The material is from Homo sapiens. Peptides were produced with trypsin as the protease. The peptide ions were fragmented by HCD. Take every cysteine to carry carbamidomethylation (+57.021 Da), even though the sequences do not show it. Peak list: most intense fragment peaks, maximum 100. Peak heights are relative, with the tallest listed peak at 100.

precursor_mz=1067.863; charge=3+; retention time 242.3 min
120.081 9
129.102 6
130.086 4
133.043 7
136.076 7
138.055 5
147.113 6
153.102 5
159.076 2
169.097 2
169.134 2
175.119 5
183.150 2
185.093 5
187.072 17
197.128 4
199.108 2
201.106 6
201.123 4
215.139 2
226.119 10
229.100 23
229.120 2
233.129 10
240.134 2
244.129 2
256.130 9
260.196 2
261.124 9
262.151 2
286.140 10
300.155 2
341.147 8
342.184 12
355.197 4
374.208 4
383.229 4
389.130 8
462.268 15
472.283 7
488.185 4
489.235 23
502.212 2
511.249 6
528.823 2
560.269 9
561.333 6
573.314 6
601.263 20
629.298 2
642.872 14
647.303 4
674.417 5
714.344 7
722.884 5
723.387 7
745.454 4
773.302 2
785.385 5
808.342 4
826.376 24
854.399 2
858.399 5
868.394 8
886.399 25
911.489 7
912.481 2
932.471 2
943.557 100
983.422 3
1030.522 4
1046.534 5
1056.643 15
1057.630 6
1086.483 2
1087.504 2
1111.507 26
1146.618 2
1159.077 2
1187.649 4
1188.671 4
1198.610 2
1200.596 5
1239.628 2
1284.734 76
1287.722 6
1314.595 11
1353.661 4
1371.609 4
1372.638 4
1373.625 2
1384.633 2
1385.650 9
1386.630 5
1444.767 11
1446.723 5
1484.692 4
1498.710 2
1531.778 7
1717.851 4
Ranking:
* EGVPGADM[+15.9949]LPQPYLDASCPMLPTALVSLSR (99%)
Formula: C139H225N35O45S3
Share of listed intensity explained: 73%
Bond coverage: 19 of 29
Species: Homo sapiens
Residues the ladder does not order: E1-G2, P4-A6, D7-M8, P10-Q11, P12-Y13, D15-A16, P19-M20, P22-T23, S27-L28
Matched peaks: 133.04 Imm-C(cam), 136.08 Imm-Y, 159.08 a2, 169.13 int. VP-CO, 175.12 y1, 187.07 b2, 197.13 int. VP, 199.11 int. PT, 201.11 int. PM-CO, 201.12 int. SL, 226.12 int. PQ, 229.10 int. PM, 229.12 int. LD, 233.13 int. PY-CO, 261.12 int. PY, 262.15 y2, 286.14 b3, 300.16 int. LDA, 341.15 int. PGAD, 342.18 int. PML, 374.21 int. PYL, 383.23 int. LPTA, 389.13 int. CPM, 462.27 y4, 472.28 y9 2+, 489.24 int. PYLD, 502.21 int. CPML, 511.25 b6, 528.82 y10 2+, 560.27 int. PYLDA, 561.33 y5, 601.26 int. PGADM[+15.9949]L, 642.87 y12 2+, 647.30 int. PYLDAS, 674.42 y6, 714.34 int. PQPYLD, 722.88 y13 2+, 723.39 y13 2+ isotope, 745.45 y7, 773.30 b8, 858.40 a9, 868.39 b9-H2O, 886.40 b9, 943.56 y9, 1056.64 y10, 1111.51 b11, 1284.73 y12, 1371.61 b13, 1444.77 y13, 1484.69 b14, 1531.78 y14, 1717.85 y16